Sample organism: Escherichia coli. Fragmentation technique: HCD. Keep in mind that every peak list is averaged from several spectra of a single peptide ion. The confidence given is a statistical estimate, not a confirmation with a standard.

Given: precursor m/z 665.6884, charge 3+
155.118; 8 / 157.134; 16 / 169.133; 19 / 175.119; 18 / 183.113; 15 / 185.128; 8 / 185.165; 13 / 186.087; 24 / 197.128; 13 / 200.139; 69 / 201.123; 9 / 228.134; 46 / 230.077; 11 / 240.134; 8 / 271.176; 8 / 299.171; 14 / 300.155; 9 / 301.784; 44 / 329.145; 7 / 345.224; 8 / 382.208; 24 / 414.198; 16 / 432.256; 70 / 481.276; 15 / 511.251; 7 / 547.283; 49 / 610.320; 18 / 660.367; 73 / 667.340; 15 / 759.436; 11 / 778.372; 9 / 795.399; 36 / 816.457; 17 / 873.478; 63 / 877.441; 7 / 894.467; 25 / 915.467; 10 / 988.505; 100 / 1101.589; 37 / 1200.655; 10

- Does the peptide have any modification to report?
  No modifications to list.

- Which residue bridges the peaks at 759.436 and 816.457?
  Observed 57.021, residue mass 57.021, matched to glycine (G).

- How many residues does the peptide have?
  A total of 20 residues.

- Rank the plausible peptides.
  NLADPVGQVIDGGVLDSGLR
Match probability: 99%

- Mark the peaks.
  157.13 internal-LA-CO | 169.13 internal-PV-CO | 175.12 y1 | 185.13 internal-LA | 186.09 internal-GQ | 197.13 internal-PV | 200.14 a2 | 228.13 b2 | 230.08 internal-DGG | 271.18 a3 | 299.17 b3 | 300.16 internal-LAD | 329.15 internal-DGGV | 345.22 y3 | 382.21 internal-PVGQ | 414.20 b4 | 432.26 y4 | 481.28 internal-PVGQV | 511.25 b5 | 547.28 y5 | 610.32 b6 | 660.37 y6 | 667.34 b7 | 759.44 y7 | 778.37 b8-NH3 | 795.40 b8 | 816.46 y8 | 873.48 y9 | 877.44 b9-NH3 | 894.47 b9 | 988.51 y10 | 1101.59 y11 | 1200.66 y12

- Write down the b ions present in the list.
  b2, b3, b4, b5, b6, b7, b8 and b9.

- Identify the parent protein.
  Gamma-glutamyl phosphate reductase (proA, P07004), residues 85 to 104.